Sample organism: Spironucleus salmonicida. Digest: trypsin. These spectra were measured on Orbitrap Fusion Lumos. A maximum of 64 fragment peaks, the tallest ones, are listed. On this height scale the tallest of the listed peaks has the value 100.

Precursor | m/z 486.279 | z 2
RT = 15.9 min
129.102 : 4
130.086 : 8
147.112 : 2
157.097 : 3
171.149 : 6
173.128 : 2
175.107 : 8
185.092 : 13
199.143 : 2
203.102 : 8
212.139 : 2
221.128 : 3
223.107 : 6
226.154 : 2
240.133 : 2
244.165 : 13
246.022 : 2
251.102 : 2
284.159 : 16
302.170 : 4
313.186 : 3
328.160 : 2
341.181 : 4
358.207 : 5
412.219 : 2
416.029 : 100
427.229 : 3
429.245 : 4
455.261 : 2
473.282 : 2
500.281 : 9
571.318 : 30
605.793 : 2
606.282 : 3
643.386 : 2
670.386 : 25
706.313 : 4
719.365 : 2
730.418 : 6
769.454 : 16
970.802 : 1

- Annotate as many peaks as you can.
  147.112 [y1]; 244.165 [y2]; 358.207 [y3]; 429.245 [y4]; 500.281 [y5]; 571.318 [y6]; 670.386 [y7]; 769.454 [y8]; 203.102 [b2]; 302.170 [b3]; 129.102 [y1-H2O]; 130.086 [y1-NH3]; 226.154 [y2-H2O]; 341.181 [y3-NH3]; 412.219 [y4-NH3]; 185.092 [b2-H2O]; 284.159 [b3-H2O]; 175.107 [a2]; 171.149 [int. VV-CO]; 199.143 [int. VV]; 313.186 [int. VAAA]; 328.160 [int. AAAN]

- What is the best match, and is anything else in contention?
  TTVVAAANPK (confidence 99%)

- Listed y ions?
  y1, y2, y3, y4, y5, y6, y7 and y8.

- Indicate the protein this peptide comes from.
  DNA helicase (SS50377_14234, V6LLV5), residues 430 to 439.